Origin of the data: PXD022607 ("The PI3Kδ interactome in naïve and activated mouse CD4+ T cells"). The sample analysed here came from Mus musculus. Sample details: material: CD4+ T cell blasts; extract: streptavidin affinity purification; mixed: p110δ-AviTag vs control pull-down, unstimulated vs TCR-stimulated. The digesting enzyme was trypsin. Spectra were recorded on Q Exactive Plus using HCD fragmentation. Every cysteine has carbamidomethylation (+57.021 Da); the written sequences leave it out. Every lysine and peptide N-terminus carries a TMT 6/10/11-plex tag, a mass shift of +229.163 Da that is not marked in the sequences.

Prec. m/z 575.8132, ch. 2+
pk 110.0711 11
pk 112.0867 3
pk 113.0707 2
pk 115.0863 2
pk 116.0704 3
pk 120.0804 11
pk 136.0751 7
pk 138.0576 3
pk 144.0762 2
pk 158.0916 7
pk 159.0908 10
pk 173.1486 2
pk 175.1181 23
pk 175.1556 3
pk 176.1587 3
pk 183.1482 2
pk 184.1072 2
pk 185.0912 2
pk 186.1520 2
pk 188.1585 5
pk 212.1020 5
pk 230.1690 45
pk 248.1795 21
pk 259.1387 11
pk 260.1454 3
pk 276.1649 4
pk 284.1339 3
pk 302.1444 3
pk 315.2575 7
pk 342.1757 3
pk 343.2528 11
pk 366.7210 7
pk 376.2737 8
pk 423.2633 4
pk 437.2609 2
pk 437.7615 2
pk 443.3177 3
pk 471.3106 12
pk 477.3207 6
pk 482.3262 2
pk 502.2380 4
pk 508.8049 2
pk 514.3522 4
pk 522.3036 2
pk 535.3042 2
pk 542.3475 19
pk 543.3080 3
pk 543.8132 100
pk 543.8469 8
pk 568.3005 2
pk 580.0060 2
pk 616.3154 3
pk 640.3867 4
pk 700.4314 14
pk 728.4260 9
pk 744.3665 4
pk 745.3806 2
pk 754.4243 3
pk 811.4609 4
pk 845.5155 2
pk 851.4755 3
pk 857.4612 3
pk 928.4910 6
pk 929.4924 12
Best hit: LQAWM(ox)TR 0.98
Modified residues: oxidation on M5 | Calculated mass: 1149.6168 Da | Precursor mass error: -4.3 ppm | Intensity explained: 60% | Cleavages seen: 6 of 6 | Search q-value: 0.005 | From protein: Sorting nexin-9 (Snx9, Q91VH2) | Protein's organism: Mus musculus | Neutral mass: 1149.612 Da
Fragment assignments:
pk 110.0711 11 (n/a)
pk 112.0867 3 (immonium R-NH3)
pk 113.0707 2 (n/a)
pk 115.0863 2 (n/a)
pk 116.0704 3 (n/a)
pk 120.0804 11 (n/a)
pk 136.0751 7 (n/a)
pk 138.0576 3 (n/a)
pk 144.0762 2 (n/a)
pk 158.0916 7 (y1-NH3)
pk 159.0908 10 (immonium W)
pk 173.1486 2 (n/a)
pk 175.1181 23 (y1)
pk 175.1556 3 (n/a)
pk 176.1587 3 (n/a)
pk 183.1482 2 (n/a)
pk 184.1072 2 (n/a)
pk 185.0912 2 (n/a)
pk 186.1520 2 (n/a)
pk 188.1585 5 (n/a)
pk 212.1020 5 (n/a)
pk 230.1690 45 (tag ion)
pk 248.1795 21 (n/a)
pk 259.1387 11 (y2-NH3)
pk 260.1454 3 (n/a)
pk 276.1649 4 (y2)
pk 284.1339 3 (n/a)
pk 302.1444 3 (n/a)
pk 315.2575 7 (a1)
pk 342.1757 3 (n/a)
pk 343.2528 11 (b1)
pk 366.7210 7 (n/a)
pk 376.2737 8 (n/a)
pk 423.2633 4 (n/a)
pk 437.2609 2 (n/a)
pk 437.7615 2 (n/a)
pk 443.3177 3 (a2)
pk 471.3106 12 (b2)
pk 477.3207 6 (n/a)
pk 482.3262 2 (n/a)
pk 502.2380 4 (n/a)
pk 508.8049 2 (n/a)
pk 514.3522 4 (a3)
pk 522.3036 2 (n/a)
pk 535.3042 2 (n/a)
pk 542.3475 19 (b3)
pk 543.3080 3 (n/a)
pk 543.8132 100 (p-CH4SO^2)
pk 543.8469 8 (n/a)
pk 568.3005 2 (n/a)
pk 580.0060 2 (n/a)
pk 616.3154 3 (y5-CH4SO)
pk 640.3867 4 (n/a)
pk 700.4314 14 (a4)
pk 728.4260 9 (b4)
pk 744.3665 4 (n/a)
pk 745.3806 2 (n/a)
pk 754.4243 3 (n/a)
pk 811.4609 4 (b5-CH4SO)
pk 845.5155 2 (n/a)
pk 851.4755 3 (n/a)
pk 857.4612 3 (n/a)
pk 928.4910 6 (n/a)
pk 929.4924 12 (n/a)